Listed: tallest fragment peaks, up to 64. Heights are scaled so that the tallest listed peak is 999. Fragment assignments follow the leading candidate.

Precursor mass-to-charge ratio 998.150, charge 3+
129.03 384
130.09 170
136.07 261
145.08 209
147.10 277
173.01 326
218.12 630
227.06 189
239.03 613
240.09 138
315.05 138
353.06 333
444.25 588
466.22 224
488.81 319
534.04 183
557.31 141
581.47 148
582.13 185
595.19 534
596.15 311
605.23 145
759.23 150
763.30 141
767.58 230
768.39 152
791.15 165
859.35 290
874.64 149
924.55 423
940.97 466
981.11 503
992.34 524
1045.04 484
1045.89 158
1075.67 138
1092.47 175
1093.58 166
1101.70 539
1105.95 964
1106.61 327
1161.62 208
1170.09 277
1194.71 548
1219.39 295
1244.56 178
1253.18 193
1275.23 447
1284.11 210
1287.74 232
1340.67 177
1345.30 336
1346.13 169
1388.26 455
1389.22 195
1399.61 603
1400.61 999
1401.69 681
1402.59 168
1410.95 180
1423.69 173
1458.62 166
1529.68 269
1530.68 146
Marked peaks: y1 +K at 147.10 | y2 +A at 218.12 | y4 +PE at 444.25 | y7 +FAT at 763.30 | y9++ +GR at 488.81 | y17++ at 924.55 | y18++ +L at 981.11 | y19++ +K at 1045.04 | y20++ +L at 1101.70 | y21++ +W at 1194.71 | y23++ +DA at 1287.74 | y24++ +D at 1345.30 | y25++ +M at 1410.95 | y25+++ at 940.97 | b2 +TA at 173.01 | b5 +MDD at 534.04 | b6 +A at 605.23 | b7 +W at 791.15 | b11 at 1244.56 | b13 +VD at 1458.62 | b23++ at 1275.23 | b25++ +PE at 1388.26 | b26++ +A at 1423.69 | y1-H2O at 129.03 | b20-H2O++ at 1106.61 | a2 at 145.08 | p-H2O+++ at 992.34
Assignment: TAMDDAWLKLVVDQEDADGRFATPEAK, 99%
Molecular formula: C130H202N34O45S | Intensity explained: 47% | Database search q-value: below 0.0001

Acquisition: Proteins were subjected to digestion with trypsin. For these measurements the instrument was Orbitrap Fusion and fragmentation was done by HCD. Expect fragment mass errors of up to 0.5 m/z.